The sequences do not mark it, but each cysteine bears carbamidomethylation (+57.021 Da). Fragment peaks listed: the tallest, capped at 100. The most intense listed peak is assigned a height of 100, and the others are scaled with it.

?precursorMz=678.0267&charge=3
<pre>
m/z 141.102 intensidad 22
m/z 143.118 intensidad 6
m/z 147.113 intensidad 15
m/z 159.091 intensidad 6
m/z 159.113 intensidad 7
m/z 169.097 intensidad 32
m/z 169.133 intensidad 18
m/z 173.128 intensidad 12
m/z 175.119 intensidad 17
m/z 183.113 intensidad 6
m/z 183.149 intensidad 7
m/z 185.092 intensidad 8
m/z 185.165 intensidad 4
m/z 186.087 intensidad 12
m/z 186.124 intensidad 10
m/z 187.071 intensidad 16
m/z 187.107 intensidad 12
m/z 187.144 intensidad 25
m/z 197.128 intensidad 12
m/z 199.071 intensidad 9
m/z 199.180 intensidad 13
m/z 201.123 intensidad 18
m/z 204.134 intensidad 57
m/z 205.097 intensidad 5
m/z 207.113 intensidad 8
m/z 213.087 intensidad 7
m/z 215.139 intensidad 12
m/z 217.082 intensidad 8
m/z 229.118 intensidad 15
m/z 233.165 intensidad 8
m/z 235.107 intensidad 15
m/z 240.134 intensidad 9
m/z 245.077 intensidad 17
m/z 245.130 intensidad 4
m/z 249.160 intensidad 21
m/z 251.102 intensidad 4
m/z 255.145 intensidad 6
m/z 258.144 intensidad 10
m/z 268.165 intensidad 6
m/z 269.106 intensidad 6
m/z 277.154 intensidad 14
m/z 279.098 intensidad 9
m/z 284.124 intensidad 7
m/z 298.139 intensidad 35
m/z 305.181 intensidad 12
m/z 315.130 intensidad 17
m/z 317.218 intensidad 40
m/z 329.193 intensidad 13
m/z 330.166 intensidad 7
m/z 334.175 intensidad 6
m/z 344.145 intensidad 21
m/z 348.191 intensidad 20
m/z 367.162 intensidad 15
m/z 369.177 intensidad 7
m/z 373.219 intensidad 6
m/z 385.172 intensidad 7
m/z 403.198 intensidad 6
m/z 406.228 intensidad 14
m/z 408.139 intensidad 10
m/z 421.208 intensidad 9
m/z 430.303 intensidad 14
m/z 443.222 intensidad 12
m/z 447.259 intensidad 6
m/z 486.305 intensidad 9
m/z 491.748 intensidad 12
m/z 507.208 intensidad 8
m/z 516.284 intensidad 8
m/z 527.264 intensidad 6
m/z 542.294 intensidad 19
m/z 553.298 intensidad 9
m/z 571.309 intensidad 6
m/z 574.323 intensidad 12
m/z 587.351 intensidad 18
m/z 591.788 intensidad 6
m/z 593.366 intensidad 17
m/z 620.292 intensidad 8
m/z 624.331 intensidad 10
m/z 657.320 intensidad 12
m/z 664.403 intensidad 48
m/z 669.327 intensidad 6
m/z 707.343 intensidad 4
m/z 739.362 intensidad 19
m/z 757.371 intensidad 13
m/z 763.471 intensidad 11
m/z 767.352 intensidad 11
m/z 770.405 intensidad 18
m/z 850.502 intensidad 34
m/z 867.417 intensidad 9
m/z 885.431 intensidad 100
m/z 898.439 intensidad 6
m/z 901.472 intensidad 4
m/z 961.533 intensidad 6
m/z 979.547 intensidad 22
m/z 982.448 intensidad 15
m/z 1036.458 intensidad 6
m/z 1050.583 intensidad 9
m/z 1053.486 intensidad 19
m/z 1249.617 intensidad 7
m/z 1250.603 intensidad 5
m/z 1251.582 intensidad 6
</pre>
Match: GAGEKVN(+0.98)LDPAESVAYLIGK
Reliability: confident
PTMs: deamidation on N7 | Molecular formula: C90H146N22O31 | Calculated mass: 2031.0524 Da | Precursor error: +2.9 ppm | Share of listed intensity explained: 50% | Bonds covered: 17 of 19 | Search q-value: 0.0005 | From protein: Electron transfer flavoprotein small subunit (carD, C7G574) | Residues: 234-253 | Protein's organism: Roseburia intestinalis | Precursor neutral mass: 2031.058 Da
Fragment annotation:
| m/z | ion |
|---|---|
| 147.113 | y1 |
| 159.113 | y3++ |
| 186.087 | b3 |
| 186.124 | y2-H2O |
| 187.107 | y2-NH3 |
| 204.134 | y2 |
| 240.134 | int SVA-H2O |
| 258.144 | int SVA |
| 284.124 | int DPA |
| 298.139 | int PAE |
| 315.130 | b4 |
| 317.218 | y3 |
| 334.175 | int VAY |
| 344.145 | int N(+0.98)LD |
| 348.191 | int AYL |
| 385.172 | int PAES |
| 421.208 | int SVAY |
| 430.303 | y4 |
| 443.222 | b5 |
| 447.259 | int VAYL |
| 491.748 | b10++ |
| 527.264 | b11++ |
| 542.294 | b6 |
| 574.323 | y11++ |
| 591.788 | b12++ |
| 593.366 | y5 |
| 657.320 | b7 |
| 664.403 | y6 |
| 763.471 | y7 |
| 770.405 | b8 |
| 850.502 | y8 |
| 867.417 | b9-H2O |
| 885.431 | b9 |
| 961.533 | y9-H2O |
| 979.547 | y9 |
| 1050.583 | y10 |
| 1251.582 | b13-H2O |

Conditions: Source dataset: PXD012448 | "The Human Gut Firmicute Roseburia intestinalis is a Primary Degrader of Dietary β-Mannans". The analysed material came from Roseburia intestinalis L1-82. Recorded for this sample: strain: L1-82; genome: PRJNA30005; medium: YCFA with 0.5% acetylated galactoglucomannan; time: mid-exponential phase. Digested with trypsin. Fragmentation: HCD; instrument: Q Exactive.